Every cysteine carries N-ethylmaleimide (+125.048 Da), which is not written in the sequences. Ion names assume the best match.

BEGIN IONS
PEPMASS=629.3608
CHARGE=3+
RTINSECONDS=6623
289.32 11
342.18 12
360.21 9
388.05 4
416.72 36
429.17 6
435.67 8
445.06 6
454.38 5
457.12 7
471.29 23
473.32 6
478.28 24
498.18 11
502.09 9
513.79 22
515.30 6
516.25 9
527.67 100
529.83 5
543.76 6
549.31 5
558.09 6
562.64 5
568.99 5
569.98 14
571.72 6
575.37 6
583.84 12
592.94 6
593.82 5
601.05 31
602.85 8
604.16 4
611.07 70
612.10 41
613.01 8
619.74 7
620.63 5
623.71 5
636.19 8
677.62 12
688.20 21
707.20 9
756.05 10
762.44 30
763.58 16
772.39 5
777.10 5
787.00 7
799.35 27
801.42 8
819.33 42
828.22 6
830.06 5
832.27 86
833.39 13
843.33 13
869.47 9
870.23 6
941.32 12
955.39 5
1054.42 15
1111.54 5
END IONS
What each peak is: 360.21 (y4), 636.19 (y6 +YL), 832.27 (y8 +PV), 416.72 (y8^2), 435.67 (b8^2), 941.32 (b9 +A), 471.29 (b9^2), 1054.42 (b10 +L), 527.67 (b10^2), 707.20 (b13^2 +PVY), 799.35 (b15^2 +LA), 342.18 (y4-H2O), 819.33 (b16-H2O^2 or b16-NH3^2), 833.39 (y8 iso1)
Peptide: VRVN[Deamidated]GVLMALPVYLAGGR, probability 60%
Neutral mass: 1885.061 Da

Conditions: The protease used was trypsin. Fragmentation by CID; spectra measured on Orbitrap Fusion Lumos. MS2 resolution: low (0.5 m/z tolerance).